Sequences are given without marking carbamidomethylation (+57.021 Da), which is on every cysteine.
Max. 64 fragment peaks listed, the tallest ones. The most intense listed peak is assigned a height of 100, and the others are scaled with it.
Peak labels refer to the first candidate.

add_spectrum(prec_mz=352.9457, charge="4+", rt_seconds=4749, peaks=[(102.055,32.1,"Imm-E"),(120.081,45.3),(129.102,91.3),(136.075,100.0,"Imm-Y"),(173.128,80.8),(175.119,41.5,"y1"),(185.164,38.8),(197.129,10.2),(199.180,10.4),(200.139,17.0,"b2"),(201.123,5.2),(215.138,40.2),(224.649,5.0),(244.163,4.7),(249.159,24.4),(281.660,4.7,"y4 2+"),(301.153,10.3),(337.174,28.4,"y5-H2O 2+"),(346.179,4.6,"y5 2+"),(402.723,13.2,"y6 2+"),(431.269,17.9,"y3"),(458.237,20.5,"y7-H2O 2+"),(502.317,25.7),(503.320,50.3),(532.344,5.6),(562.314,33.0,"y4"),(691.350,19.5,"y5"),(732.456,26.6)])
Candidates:
#1 AKLYELEMQKR	0.99
Elemental formula: C62H105N17O18S | Calculated monoisotopic mass: 1407.7544 Da | Matched intensity: 41% | Backbone bonds with an ion: 6 of 10 | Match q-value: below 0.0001 | Protein: Peptide chain release factor 2 (prfB, A0A140FW22) | Species: Pseudomonas putida | Neutral mass: 1407.754 Da

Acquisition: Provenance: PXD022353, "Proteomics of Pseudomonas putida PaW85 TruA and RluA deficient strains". The sample was sourced from Pseudomonas putida KT2440. For digestion, trypsin was used. The data come from LTQ Orbitrap XL.